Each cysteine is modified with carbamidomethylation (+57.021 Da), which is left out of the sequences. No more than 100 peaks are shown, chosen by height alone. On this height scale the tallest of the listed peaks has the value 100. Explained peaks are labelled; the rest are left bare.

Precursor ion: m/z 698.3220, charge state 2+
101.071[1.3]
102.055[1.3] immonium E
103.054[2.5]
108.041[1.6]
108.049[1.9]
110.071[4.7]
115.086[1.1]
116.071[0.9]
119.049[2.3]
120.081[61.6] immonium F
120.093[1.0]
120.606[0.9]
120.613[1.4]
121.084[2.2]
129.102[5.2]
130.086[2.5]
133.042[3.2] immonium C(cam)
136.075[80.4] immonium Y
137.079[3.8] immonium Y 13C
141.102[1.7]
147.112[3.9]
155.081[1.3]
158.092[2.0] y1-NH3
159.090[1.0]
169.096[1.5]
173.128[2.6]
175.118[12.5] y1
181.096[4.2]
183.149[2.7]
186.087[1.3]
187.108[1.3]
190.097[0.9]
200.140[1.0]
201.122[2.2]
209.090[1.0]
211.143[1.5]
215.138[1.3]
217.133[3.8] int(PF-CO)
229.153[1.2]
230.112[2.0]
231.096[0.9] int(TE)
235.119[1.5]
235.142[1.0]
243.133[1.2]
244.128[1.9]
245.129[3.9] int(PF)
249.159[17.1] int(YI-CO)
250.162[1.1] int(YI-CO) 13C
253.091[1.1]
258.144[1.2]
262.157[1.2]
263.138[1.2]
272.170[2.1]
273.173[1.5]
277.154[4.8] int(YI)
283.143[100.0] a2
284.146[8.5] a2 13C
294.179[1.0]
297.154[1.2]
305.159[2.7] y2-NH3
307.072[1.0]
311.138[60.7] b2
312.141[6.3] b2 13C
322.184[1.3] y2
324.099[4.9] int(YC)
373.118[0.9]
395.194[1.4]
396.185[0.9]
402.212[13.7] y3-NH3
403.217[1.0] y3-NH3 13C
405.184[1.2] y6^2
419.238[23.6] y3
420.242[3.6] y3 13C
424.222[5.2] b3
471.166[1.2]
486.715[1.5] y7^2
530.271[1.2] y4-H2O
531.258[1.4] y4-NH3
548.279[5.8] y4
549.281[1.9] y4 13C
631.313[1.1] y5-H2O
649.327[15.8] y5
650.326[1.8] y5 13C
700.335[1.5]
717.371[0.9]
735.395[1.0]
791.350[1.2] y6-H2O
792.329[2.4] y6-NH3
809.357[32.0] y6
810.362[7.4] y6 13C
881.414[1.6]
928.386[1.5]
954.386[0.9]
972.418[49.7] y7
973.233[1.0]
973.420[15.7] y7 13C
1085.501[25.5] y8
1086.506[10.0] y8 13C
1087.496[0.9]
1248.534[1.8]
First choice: FYIYCTEPFR (prob. 0.99)
Mods: only the fixed ones | Formula: C67H90N14O17S | Matched intensity: 86% | Bonds covered: 8 of 9 | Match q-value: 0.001 | Source protein: Ion-transporting P-type ATPase (DASC09_003270, A0AAV5QEF8) | Residues: 477-486 | Observed mass: 1394.629 Da | Residues whose order the peaks leave open: F1-Y2

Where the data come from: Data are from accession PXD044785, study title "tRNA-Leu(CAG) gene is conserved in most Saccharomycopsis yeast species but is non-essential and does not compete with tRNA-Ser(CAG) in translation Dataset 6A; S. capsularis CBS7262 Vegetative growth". The biological source of the sample is Saccharomycopsis capsularis. Recorded for this sample: strain: CBS7262; material: cells; time: vegetative growth, 3 days; medium: YPD agar. Proteins were proteolysed with trypsin. Fragmentation was carried out by HCD, with Q Exactive as the instrument.